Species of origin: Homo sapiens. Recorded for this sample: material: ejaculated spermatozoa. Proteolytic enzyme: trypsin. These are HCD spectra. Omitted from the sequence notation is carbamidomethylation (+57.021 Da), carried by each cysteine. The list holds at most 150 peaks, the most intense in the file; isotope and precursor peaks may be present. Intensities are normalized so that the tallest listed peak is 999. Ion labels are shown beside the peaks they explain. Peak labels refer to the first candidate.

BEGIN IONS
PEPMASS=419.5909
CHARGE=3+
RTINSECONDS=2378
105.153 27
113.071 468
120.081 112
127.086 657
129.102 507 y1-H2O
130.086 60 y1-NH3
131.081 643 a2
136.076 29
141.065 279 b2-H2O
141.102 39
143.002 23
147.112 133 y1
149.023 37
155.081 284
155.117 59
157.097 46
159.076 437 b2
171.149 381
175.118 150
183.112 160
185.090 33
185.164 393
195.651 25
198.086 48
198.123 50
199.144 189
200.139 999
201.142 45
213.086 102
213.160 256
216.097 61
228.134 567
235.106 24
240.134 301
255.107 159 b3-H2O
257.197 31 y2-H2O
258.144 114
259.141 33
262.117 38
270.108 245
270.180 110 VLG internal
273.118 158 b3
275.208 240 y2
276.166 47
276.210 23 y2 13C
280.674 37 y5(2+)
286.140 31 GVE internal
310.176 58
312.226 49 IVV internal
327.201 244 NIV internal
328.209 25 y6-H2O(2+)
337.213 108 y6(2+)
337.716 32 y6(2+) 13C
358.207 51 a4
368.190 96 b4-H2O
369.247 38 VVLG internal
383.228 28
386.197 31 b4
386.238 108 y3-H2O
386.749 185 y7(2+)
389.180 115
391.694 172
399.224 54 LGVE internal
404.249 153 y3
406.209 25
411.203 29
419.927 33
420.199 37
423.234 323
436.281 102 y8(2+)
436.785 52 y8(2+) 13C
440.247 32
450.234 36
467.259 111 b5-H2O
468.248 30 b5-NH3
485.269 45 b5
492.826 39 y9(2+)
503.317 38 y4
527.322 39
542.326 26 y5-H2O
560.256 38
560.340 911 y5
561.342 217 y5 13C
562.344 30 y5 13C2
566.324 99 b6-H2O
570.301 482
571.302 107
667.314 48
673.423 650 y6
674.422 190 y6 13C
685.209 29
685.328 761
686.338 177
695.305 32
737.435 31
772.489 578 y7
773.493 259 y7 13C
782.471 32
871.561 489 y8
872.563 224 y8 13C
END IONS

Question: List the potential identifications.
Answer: GTNIVVLGVEKK (confidence 99%)

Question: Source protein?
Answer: Proteasome subunit alpha-type 8 (PSMA8, Q8TAA3), residues 39 to 50.

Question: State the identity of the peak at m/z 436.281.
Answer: m/z 436.281 represents y8(2+), namely the last 8 residues (VVLGVEKK), charge 2+.

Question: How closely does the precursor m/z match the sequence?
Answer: The error is +0.7 ppm, given a calculated m/z of 419.5906.

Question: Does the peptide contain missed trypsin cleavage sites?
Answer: 1, namely after K11.